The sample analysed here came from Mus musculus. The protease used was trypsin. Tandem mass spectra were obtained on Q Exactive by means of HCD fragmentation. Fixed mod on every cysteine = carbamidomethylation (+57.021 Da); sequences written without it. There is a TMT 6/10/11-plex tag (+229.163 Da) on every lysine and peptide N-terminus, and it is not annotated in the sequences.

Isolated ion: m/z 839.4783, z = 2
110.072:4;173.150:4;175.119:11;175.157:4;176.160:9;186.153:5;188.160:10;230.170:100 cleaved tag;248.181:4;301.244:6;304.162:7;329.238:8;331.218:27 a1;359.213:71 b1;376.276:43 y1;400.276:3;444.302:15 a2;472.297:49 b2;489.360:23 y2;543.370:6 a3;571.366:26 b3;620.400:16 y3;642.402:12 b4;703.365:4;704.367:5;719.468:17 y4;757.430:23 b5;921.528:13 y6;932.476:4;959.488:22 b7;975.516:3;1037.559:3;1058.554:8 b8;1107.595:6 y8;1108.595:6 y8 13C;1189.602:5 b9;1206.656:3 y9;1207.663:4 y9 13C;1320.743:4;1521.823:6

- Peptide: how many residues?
  Peptide length = 11 residues.

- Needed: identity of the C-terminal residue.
  K, that is, lysine.

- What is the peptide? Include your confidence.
  EIVADSDVMLK
Match confidence: 99%

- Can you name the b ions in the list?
  b1, b2, b3, b4, b5, b7, b8 and b9.

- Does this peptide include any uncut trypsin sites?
  Count: 0.

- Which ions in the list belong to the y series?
  y1, y2, y3, y4, y6, y8 and y9.